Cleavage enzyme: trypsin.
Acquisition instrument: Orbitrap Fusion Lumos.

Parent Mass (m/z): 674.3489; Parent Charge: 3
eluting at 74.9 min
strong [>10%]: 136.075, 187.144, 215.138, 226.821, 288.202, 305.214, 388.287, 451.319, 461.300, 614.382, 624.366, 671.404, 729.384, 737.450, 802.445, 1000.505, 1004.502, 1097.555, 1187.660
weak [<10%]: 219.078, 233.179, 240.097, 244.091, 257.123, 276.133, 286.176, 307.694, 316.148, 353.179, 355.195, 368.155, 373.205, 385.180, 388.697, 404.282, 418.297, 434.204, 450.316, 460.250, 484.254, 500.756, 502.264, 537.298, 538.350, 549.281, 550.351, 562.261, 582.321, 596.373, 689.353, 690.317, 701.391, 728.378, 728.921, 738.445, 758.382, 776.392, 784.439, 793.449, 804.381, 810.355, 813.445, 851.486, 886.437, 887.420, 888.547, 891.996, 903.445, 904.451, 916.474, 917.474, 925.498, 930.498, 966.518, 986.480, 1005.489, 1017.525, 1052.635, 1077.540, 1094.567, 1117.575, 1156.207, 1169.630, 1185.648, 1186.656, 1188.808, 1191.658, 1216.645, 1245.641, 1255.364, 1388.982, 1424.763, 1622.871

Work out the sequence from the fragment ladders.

Given a precursor m/z of 674.3489 and a charge of 3+, the neutral mass equals 2020.025 Da.

y ions in order from the C-terminus, measured from water plus a proton (19.018):
y1 451.319: +432.301 = K(+304.21)
y2 614.382: +163.063 = Y
y3 671.404: +57.022 = G
y4 802.445: +131.041 = M
y5 917.474: +115.029 = D
y6 1004.502: +87.028 = S
y8 1245.641: +241.139 = tentatively L/I + Q, order unknown
From the end of the y ladder to the whole peptide (MH+): 775.39 = a gap of unknown composition

b ladder as read from the N-terminus, with a proton (1.007) as the base:
b2 215.138: +214.131 = tentatively L/I + T, order unknown
b3 286.176: +71.038 = A
b4 373.205: +87.029 = S
b(n) 776.392: +403.187 = a gap of unknown composition
b(n) 904.451: +128.059 = Q
b(n) 1017.525: +113.074 = L/I

So far the sequence reads (214.131 Da)AS(403.187 Da)QLSDMGYK(+304.21), with masses in place of the unread parts. Each L may be isoleucine.

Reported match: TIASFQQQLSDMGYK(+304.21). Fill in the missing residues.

214.131 Da is TI, whose residues add up to 214.132.
403.187 Da is FQQ, whose residues add up to 403.186.
The peptide's calculated mass is 2020.026 Da.

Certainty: secure, 99%
Interpreted peaks:
- 451.319: y1+
- 614.382: y2+
- 307.694: y2++
- 671.404: y3+
- 802.445: y4+
- 917.474: y5+
- 1004.502: y6+
- 1245.641: y8+
- 215.138: b2+
- 286.176: b3+
- 373.205: b4+
- 776.392: b7+
- 904.451: b8+
- 1017.525: b9+
- 596.373: y2-H2O+
- 355.195: b4-H2O+
- 502.264: b5-H2O+
- 758.382: b7-H2O+
- 886.437: b8-H2O+
- 887.420: b8-NH3+
- 1000.505: b9-NH3+
- 187.144: a2+
- 257.123: int QQ
- 276.133: int FQ
- 316.148: int LSD
- 385.180: int QQQ
- 434.204: int ASFQ
- 136.075: Imm-Y
- 305.214: intact tag